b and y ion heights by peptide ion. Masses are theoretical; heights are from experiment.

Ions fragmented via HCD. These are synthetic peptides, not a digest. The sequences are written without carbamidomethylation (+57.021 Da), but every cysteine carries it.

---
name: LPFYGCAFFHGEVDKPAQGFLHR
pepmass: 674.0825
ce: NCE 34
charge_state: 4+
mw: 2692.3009
peaks:
- [1453.755, 0.119, "y(13)+"]
- [1168.555, 0.127, "y(20)++"]
- [1087.023, 0.173, "y(19)++"]
- [978.497, 0.213, "y(17)++"]
- [942.979, 0.142, "y(16)++"]
- [925.500, 0.966, "y(8)+"]
- [869.445, 0.235, "y(15)++"]
- [828.448, 0.367, "y(7)+"]
- [795.910, 0.307, "y(14)++"]
- [779.372, 0.228, "y(20)+++"]
- [757.410, 0.289, "y(6)+"]
- [727.381, 0.456, "y(13)++"]
- [725.018, 0.111, "y(19)+++"]
- [634.349, 0.223, "y(11)++"]
- [629.352, 0.491, "y(5)+"]
- [530.943, 0.194, "y(14)+++"]
- [527.301, 0.122, "y(9)++"]
- [521.276, 0.108, "b(4)+"]
- [463.254, 0.262, "y(8)++"]
- [358.213, 0.386, "b(3)+"]
- [211.144, 0.792, "b(2)+"]
- [175.119, 1.000, "y(1)+"]

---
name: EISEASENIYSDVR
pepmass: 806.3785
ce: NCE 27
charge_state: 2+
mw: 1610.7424
peaks:
- [1369.623, 0.586, "y(12)+"]
- [1282.591, 0.192, "y(11)+"]
- [1153.548, 0.612, "y(10)+"]
- [1136.511, 0.068, "b(10)+"]
- [1082.511, 1.000, "y(9)+"]
- [995.479, 0.364, "y(8)+"]
- [973.447, 0.073, "b(9)+"]
- [866.437, 0.450, "y(7)+"]
- [860.363, 0.047, "b(8)+"]
- [752.394, 0.195, "y(6)+"]
- [746.320, 0.020, "b(7)+"]
- [741.857, 0.020, "y(13)++"]
- [685.315, 0.112, "y(12)++"]
- [641.799, 0.019, "y(11)++"]
- [639.310, 0.739, "y(5)+"]
- [617.278, 0.025, "b(6)+"]
- [577.278, 0.040, "y(10)++"]
- [530.246, 0.084, "b(5)+"]
- [476.246, 0.317, "y(4)+"]
- [459.209, 0.084, "b(4)+"]
- [389.214, 0.083, "y(3)+"]
- [330.166, 0.070, "b(3)+"]
- [274.187, 0.373, "y(2)+"]
- [243.134, 0.211, "b(2)+"]
- [175.119, 0.104, "y(1)+"]

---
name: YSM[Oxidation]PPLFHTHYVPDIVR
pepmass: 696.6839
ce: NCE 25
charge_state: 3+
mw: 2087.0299
peaks:
- [1496.801, 0.001, "y(12)+"]
- [1383.717, 0.001, "y(11)+"]
- [1236.648, 0.003, "y(10)+"]
- [1227.562, 0.001, "b(10)+"]
- [1099.589, 0.008, "y(9)+"]
- [1090.503, 0.002, "b(9)+"]
- [998.542, 0.012, "y(8)+"]
- [989.455, 0.002, "b(8)+"]
- [962.991, 0.027, "y(16)++"]
- [919.475, 0.052, "y(15)++"]
- [907.932, 0.002, "b(15)++"]
- [861.483, 0.028, "y(7)+"]
- [852.396, 0.006, "b(7)+"]
- [851.390, 0.005, "b(14)++"]
- [845.957, 1.000, "y(14)++"]
- [797.430, 0.109, "y(13)++"]
- [748.904, 0.012, "y(12)++"]
- [745.350, 0.016, "b(12)++"]
- [705.328, 0.002, "b(6)+"]
- [698.420, 0.025, "y(6)+"]
- [695.816, 0.013, "b(11)++"]
- [692.362, 0.020, "y(11)++"]
- [618.828, 0.017, "y(10)++"]
- [599.351, 0.075, "y(5)+"]
- [550.298, 0.012, "y(9)++"]
- [545.755, 0.001, "b(9)++"]
- [502.298, 0.002, "y(4)+"]
- [499.775, 0.013, "y(8)++"]
- [495.231, 0.001, "b(8)++"]
- [495.191, 0.006, "b(4)+"]
- [398.138, 0.113, "b(3)+"]
- [387.271, 0.039, "y(3)+"]
- [300.179, 0.005, "y(5)++"]
- [274.187, 0.002, "y(2)+"]
- [251.103, 0.040, "b(2)+"]
- [175.119, 0.014, "y(1)+"]

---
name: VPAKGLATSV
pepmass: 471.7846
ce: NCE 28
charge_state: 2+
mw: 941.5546
peaks:
- [843.493, 0.367, "y(9)+"]
- [825.483, 0.167, "b(9)+"]
- [746.441, 0.206, "y(8)+"]
- [738.451, 0.237, "b(8)+"]
- [675.404, 0.051, "y(7)+"]
- [637.403, 0.114, "b(7)+"]
- [566.366, 0.039, "b(6)+"]
- [547.309, 0.008, "y(6)+"]
- [453.282, 0.015, "b(5)+"]
- [422.250, 1.000, "y(9)++"]
- [413.245, 0.147, "b(9)++"]
- [396.261, 0.015, "b(4)+"]
- [377.203, 0.010, "y(4)+"]
- [369.729, 0.018, "b(8)++"]
- [306.166, 0.040, "y(3)+"]
- [268.166, 0.012, "b(3)+"]
- [205.118, 0.381, "y(2)+"]
- [197.128, 0.070, "b(2)+"]
- [118.086, 0.156, "y(1)+"]

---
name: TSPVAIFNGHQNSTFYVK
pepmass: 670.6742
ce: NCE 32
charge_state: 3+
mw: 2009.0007
peaks:
- [1294.617, 0.074, "y(11)+"]
- [1180.575, 0.069, "y(10)+"]
- [1123.553, 0.032, "y(9)+"]
- [986.494, 0.128, "y(8)+"]
- [911.468, 0.274, "y(16)++"]
- [862.941, 0.293, "y(15)++"]
- [858.436, 0.136, "y(7)+"]
- [813.407, 1.000, "y(14)++"]
- [777.889, 0.318, "y(13)++"]
- [744.393, 0.101, "y(6)+"]
- [721.347, 0.375, "y(12)++"]
- [647.812, 0.151, "y(11)++"]
- [590.791, 0.031, "y(10)++"]
- [562.280, 0.070, "y(9)++"]
- [556.313, 0.031, "y(4)+"]
- [409.245, 0.096, "y(3)+"]
- [246.181, 0.162, "y(2)+"]
- [189.087, 0.213, "b(2)+"]
- [147.113, 0.248, "y(1)+"]

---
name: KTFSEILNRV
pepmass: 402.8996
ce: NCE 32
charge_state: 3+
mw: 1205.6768
peaks:
- [706.377, 0.062, "b(6)+"]
- [614.398, 0.131, "y(5)+"]
- [593.293, 0.219, "b(5)+"]
- [501.314, 1.000, "y(4)+"]
- [464.250, 0.043, "b(4)+"]
- [388.230, 0.584, "y(3)+"]
- [377.218, 0.038, "b(3)+"]
- [274.187, 0.037, "y(2)+"]
- [251.161, 0.027, "y(4)++"]
- [230.150, 0.023, "b(2)+"]
- [118.086, 0.016, "y(1)+"]

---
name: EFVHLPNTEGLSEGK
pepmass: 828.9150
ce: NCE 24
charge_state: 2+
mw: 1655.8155
peaks:
- [1510.717, 0.014, "b(14)+"]
- [1453.696, 0.033, "b(13)+"]
- [1380.712, 0.006, "y(13)+"]
- [1324.653, 0.013, "b(12)+"]
- [1281.643, 0.069, "y(12)+"]
- [1237.621, 0.035, "b(11)+"]
- [1144.584, 0.224, "y(11)+"]
- [1124.537, 0.009, "b(10)+"]
- [1067.516, 0.032, "b(9)+"]
- [1031.500, 1.000, "y(10)+"]
- [934.448, 0.015, "y(9)+"]
- [837.425, 0.008, "b(7)+"]
- [820.405, 0.774, "y(8)+"]
- [764.394, 0.047, "y(14)++"]
- [719.357, 0.014, "y(7)+"]
- [690.859, 0.100, "y(13)++"]
- [641.325, 0.328, "y(12)++"]
- [626.330, 0.563, "b(5)+"]
- [619.314, 0.008, "b(11)++"]
- [590.314, 0.062, "y(6)+"]
- [572.796, 0.007, "y(11)++"]
- [533.293, 0.010, "y(5)+"]
- [516.254, 0.006, "y(10)++"]
- [513.246, 0.282, "b(4)+"]
- [420.209, 0.062, "y(4)+"]
- [376.187, 0.010, "b(3)+"]
- [333.177, 0.025, "y(3)+"]
- [277.118, 0.059, "b(2)+"]
- [204.134, 0.071, "y(2)+"]
- [147.113, 0.022, "y(1)+"]

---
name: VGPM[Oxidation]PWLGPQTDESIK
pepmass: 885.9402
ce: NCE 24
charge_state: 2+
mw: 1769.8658
peaks:
- [1624.768, 0.026, "b(15)+"]
- [1517.730, 0.032, "y(13)+"]
- [1511.683, 0.017, "b(14)+"]
- [1424.651, 0.024, "b(13)+"]
- [1370.695, 0.907, "y(12)+"]
- [1295.609, 0.034, "b(12)+"]
- [1273.642, 0.067, "y(11)+"]
- [1180.582, 0.011, "b(11)+"]
- [1087.563, 0.236, "y(10)+"]
- [1079.534, 0.018, "b(10)+"]
- [974.479, 0.836, "y(9)+"]
- [951.476, 0.004, "b(9)+"]
- [917.457, 0.210, "y(8)+"]
- [836.406, 0.328, "y(15)++"]
- [820.405, 0.006, "y(7)+"]
- [807.895, 1.000, "y(14)++"]
- [797.401, 0.392, "b(7)+"]
- [759.369, 0.040, "y(13)++"]
- [692.346, 0.040, "y(6)+"]
- [685.851, 0.163, "y(12)++"]
- [684.317, 0.133, "b(6)+"]
- [637.325, 0.005, "y(11)++"]
- [591.298, 0.040, "y(5)+"]
- [498.238, 0.034, "b(5)+"]
- [476.271, 0.098, "y(4)+"]
- [401.185, 0.757, "b(4)+"]
- [347.229, 0.069, "y(3)+"]
- [260.197, 0.039, "y(2)+"]
- [254.150, 0.092, "b(3)+"]
- [157.097, 0.006, "b(2)+"]
- [147.113, 0.074, "y(1)+"]

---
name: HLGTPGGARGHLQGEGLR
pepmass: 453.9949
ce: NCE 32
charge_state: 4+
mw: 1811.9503
peaks:
- [904.475, 0.075, "b(10)+"]
- [781.911, 0.111, "y(16)++"]
- [753.400, 0.055, "y(15)++"]
- [702.876, 0.566, "y(14)++"]
- [659.347, 0.328, "y(6)+"]
- [654.350, 0.340, "y(13)++"]
- [625.839, 0.093, "y(12)++"]
- [577.812, 0.349, "b(12)++"]
- [559.304, 0.183, "y(17)+++"]
- [531.289, 0.813, "y(5)+"]
- [521.610, 0.078, "y(16)+++"]
- [521.271, 0.880, "b(11)++"]
- [509.259, 0.080, "b(16)+++"]
- [490.252, 0.064, "b(15)+++"]
- [474.267, 0.082, "y(4)+"]
- [468.920, 1.000, "y(14)+++"]
- [452.741, 0.063, "b(10)++"]
- [447.237, 0.054, "b(14)+++"]
- [428.230, 0.163, "b(13)+++"]
- [409.219, 0.138, "b(4)+"]
- [347.849, 0.074, "b(11)+++"]
- [345.224, 0.158, "y(3)+"]
- [330.177, 0.053, "y(6)++"]
- [282.150, 0.036, "b(6)++"]
- [251.150, 0.485, "b(2)+"]
- [175.119, 0.228, "y(1)+"]

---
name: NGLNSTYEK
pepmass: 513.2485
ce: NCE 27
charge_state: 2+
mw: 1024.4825
peaks:
- [911.447, 0.177, "y(8)+"]
- [854.425, 0.215, "y(7)+"]
- [741.341, 1.000, "y(6)+"]
- [627.298, 0.264, "y(5)+"]
- [540.266, 0.102, "y(4)+"]
- [486.231, 0.008, "b(5)+"]
- [456.227, 0.024, "y(8)++"]
- [439.219, 0.098, "y(3)+"]
- [427.716, 0.031, "y(7)++"]
- [399.199, 0.026, "b(4)+"]
- [371.174, 0.016, "y(6)++"]
- [285.156, 0.340, "b(3)+"]
- [276.155, 0.067, "y(2)+"]
- [172.072, 0.334, "b(2)+"]
- [147.113, 0.118, "y(1)+"]

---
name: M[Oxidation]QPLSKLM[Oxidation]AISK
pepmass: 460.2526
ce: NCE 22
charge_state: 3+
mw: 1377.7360
peaks:
- [1006.597, 0.003, "y(9)+"]
- [893.512, 0.021, "y(8)+"]
- [814.449, 0.003, "b(7)+"]
- [678.385, 0.012, "y(6)+"]
- [616.358, 0.019, "y(11)++"]
- [573.307, 0.006, "b(10)++"]
- [565.301, 0.012, "y(5)+"]
- [552.328, 1.000, "y(10)++"]
- [516.764, 0.005, "b(9)++"]
- [503.802, 0.039, "y(9)++"]
- [486.238, 0.005, "b(4)+"]
- [481.246, 0.004, "b(8)++"]
- [447.260, 0.051, "y(8)++"]
- [418.266, 0.008, "y(4)+"]
- [403.744, 0.009, "y(7)++"]
- [373.154, 0.004, "b(3)+"]
- [339.696, 0.015, "y(6)++"]
- [276.101, 0.205, "b(2)+"]
- [234.145, 0.015, "y(2)+"]
- [147.113, 0.017, "y(1)+"]

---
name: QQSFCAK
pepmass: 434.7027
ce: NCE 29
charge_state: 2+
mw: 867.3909
peaks:
- [740.340, 0.045, "y(6)+"]
- [722.293, 0.055, "b(6)+"]
- [612.281, 1.000, "y(5)+"]
- [525.249, 0.300, "y(4)+"]
- [378.181, 0.705, "y(3)+"]
- [257.124, 0.048, "b(2)+"]
- [218.150, 0.419, "y(2)+"]
- [147.113, 0.443, "y(1)+"]

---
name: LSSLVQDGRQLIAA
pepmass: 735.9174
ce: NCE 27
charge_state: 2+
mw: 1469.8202
peaks:
- [1270.711, 0.127, "y(12)+"]
- [1197.659, 0.197, "b(11)+"]
- [1070.595, 0.413, "y(10)+"]
- [971.527, 1.000, "y(9)+"]
- [843.468, 0.602, "y(8)+"]
- [691.394, 0.176, "b(13)++"]
- [655.875, 0.263, "b(12)++"]
- [628.366, 0.116, "b(6)+"]
- [599.333, 0.386, "b(11)++"]
- [500.308, 0.283, "b(5)+"]
- [401.239, 0.189, "b(4)+"]
- [201.123, 0.182, "b(2)+"]
- [161.092, 0.161, "y(2)+"]

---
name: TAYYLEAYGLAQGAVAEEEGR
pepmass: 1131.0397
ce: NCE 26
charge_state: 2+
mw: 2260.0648
peaks:
- [1649.777, 0.091, "y(16)+"]
- [1520.734, 0.209, "y(15)+"]
- [1472.706, 0.018, "b(14)+"]
- [1449.697, 0.382, "y(14)+"]
- [1401.668, 0.021, "b(13)+"]
- [1344.647, 0.049, "b(12)+"]
- [1286.634, 1.000, "y(13)+"]
- [1229.612, 0.262, "y(12)+"]
- [1216.589, 0.147, "b(11)+"]
- [1145.551, 0.209, "b(10)+"]
- [1116.528, 0.797, "y(11)+"]
- [1045.491, 0.544, "y(10)+"]
- [1044.997, 0.047, "y(19)++"]
- [1032.467, 0.218, "b(9)+"]
- [975.446, 0.225, "b(8)+"]
- [963.466, 0.020, "y(18)++"]
- [917.432, 0.687, "y(9)+"]
- [860.411, 0.136, "y(8)+"]
- [812.383, 0.339, "b(7)+"]
- [789.374, 0.229, "y(7)+"]
- [741.345, 0.186, "b(6)+"]
- [725.352, 0.018, "y(14)++"]
- [690.305, 0.513, "y(6)+"]
- [619.268, 0.160, "y(5)+"]
- [612.303, 0.135, "b(5)+"]
- [499.219, 0.162, "b(4)+"]
- [490.226, 0.169, "y(4)+"]
- [361.183, 0.096, "y(3)+"]
- [336.155, 0.177, "b(3)+"]
- [232.140, 0.102, "y(2)+"]
- [175.119, 0.026, "y(1)+"]
- [173.092, 0.013, "b(2)+"]